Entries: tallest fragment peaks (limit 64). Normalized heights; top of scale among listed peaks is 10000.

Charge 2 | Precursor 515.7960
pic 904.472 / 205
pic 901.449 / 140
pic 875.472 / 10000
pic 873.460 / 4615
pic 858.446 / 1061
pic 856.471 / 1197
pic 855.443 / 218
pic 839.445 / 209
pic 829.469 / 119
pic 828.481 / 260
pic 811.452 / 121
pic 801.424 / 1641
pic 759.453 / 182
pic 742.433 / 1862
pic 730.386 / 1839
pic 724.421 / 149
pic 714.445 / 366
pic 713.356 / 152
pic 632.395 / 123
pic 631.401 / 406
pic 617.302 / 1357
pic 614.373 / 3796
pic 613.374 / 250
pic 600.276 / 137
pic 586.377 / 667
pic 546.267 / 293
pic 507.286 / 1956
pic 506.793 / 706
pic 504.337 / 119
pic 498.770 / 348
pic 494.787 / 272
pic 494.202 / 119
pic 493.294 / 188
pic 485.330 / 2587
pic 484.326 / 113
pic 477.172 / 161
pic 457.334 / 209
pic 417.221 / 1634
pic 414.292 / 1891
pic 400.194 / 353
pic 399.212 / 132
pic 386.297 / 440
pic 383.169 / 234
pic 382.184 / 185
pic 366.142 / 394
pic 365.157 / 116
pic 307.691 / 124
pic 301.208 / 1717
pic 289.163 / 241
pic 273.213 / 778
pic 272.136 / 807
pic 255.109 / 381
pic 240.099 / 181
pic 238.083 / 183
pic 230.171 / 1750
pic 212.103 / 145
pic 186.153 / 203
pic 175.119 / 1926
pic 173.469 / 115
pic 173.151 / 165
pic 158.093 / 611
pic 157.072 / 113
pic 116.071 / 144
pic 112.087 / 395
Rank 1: (+229.16)-AIAEQNR (60%); (+229.16)-ALAEQNR (40%)
Peaks accounted for, assuming the first:
b4	614.373
b3	485.330
prec-17^2	507.286
y1	175.119
b2	414.292
b5	742.433
y6	730.386
tag ion	230.171
b1	301.208
y3	417.221
y5	617.302
b6	856.471
y2-17	272.136
a1	273.213
prec-18^2	506.793
a4	586.377
y1-17	158.093
a2	386.297
immonium R-17	112.087
y3-17	400.194
y4	546.267
a6	828.481
y2	289.163
a3	457.334
b6-17	839.445
y6-17	713.356
b5-18	724.421
y5-17	600.276
y3-18	399.212

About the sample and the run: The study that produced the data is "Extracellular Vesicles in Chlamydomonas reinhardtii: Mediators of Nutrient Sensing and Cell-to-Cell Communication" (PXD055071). Source organism: Chlamydomonas reinhardtii. Recorded for this sample: material: extracellular vesicles from culture medium. Protease for the digest: trypsin. Note that the data were acquired on Orbitrap Fusion with HCD fragmentation.